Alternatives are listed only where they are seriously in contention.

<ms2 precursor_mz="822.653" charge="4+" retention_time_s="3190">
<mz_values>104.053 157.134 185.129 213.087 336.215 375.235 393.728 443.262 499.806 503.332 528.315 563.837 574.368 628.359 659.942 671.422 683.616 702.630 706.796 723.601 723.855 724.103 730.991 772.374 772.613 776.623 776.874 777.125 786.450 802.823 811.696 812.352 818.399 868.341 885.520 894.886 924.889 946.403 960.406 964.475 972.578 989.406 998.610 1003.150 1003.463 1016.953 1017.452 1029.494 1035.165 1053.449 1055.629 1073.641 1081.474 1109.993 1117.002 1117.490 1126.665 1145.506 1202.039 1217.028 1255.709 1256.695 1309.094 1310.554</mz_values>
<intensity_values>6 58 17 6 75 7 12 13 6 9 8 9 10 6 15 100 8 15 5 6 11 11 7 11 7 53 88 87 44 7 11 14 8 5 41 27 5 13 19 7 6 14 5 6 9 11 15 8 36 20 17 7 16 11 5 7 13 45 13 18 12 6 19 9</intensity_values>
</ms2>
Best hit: ALPDGMGFNALTGEYVNMIEAGIVDPAKVTR with a calcium ion in place of two protons (+37.947 Da); the site is not settled [0.40]; other [0.60]
Ion assignments: y3 375.235, y4 503.332, y5 574.368, y6 671.422, y6^2+ 336.215, y7 786.450, y7^2+ 393.728, y8 885.520, y8^2+ 443.262, y9 998.610, y9^2+ 499.806, y10 1055.629, y10^2+ 528.315, y11 1126.665, y11^2+ 563.837, y12 1255.709, y12^2+ 628.359, y27^3+ 964.475, y29^3+ 1035.165, y29^4+ 776.623, b2 185.129, a2 157.134, prec-17^4+ 818.399, int(PD) 213.087, Imm-M 104.053, y29^4+ isotope 776.874, y29^4+ 2nd isotope 777.125

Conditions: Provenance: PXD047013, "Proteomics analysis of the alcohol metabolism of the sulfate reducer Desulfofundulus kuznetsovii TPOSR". The sample originates from Desulfofundulus sp. TPOSR. Digestion protease: trypsin. Instrument: Orbitrap Exploris 480; fragmentation: HCD.